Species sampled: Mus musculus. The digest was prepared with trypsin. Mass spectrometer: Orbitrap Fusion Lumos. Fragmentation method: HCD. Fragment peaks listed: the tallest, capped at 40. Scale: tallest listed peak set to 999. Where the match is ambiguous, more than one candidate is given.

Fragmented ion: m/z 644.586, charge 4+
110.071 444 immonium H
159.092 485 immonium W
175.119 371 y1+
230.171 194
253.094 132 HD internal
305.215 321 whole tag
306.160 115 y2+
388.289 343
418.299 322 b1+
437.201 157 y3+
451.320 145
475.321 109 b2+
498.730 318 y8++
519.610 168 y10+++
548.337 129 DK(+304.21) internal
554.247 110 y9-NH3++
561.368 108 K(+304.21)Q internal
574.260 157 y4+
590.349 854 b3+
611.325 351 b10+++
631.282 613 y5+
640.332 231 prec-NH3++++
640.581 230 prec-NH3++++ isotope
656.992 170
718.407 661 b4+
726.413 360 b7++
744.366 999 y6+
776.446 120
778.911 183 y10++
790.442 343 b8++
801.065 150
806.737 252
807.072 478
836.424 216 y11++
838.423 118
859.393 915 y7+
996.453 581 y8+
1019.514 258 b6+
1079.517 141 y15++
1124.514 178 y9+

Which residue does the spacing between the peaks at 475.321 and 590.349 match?
Taking the difference yields 115.028, in agreement with aspartate (D), residue mass 115.027.

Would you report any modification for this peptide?
Yes, report a TMTpro tag on the N-terminus and a TMTpro tag on K7.

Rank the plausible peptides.
(+304.21)-IGDQWDK(+304.21)QHDLGHMMR, near certain